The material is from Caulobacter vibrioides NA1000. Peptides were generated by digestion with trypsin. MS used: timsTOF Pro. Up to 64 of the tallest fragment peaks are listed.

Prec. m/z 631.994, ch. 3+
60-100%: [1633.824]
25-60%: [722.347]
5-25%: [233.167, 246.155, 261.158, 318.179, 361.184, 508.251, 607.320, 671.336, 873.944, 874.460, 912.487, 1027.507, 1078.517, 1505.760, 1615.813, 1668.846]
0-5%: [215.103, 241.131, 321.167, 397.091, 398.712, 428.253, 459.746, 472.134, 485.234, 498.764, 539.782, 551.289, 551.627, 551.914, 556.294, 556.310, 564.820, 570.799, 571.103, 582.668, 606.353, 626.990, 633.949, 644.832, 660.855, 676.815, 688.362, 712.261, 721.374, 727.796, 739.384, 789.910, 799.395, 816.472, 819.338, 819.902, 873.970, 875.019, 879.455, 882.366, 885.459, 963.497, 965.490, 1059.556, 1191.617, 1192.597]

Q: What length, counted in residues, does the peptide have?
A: It contains 17 residues.

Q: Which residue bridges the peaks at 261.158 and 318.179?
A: Gap 57.021: glycine (G), residue mass 57.021.

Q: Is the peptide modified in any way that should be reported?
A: Nope.

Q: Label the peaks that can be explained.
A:
| m/z | ion |
|---|---|
| 215.103 | internal DV |
| 233.167 | a(2) |
| 246.155 | y(2) |
| 261.158 | b(2) |
| 318.179 | b(3) |
| 361.184 | y(3) |
| 428.253 | internal GEKI |
| 508.251 | y(4) |
| 607.320 | y(5) |
| 722.347 | y(6) |
| 816.472 | b(8) |
| 873.944 | y(16)(2+) |
| 963.497 | y(8) |
| 1059.556 | b(10) |
| 1078.517 | y(9) |
| 1191.617 | y(10) |
| 1505.760 | y(13) |
| 1615.813 | y(15)-H2O |
| 1633.824 | y(15) |

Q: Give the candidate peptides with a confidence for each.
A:
1. FLGAGEKIDQLDVFDAR - 0.99

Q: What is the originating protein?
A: Signal recognition particle protein (srp, A0A0H3CCF4), residues 273 to 289.

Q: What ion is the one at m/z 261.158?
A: m/z 261.158 is assigned as b(2), that is, the first 2 residues (FL), charge 1+.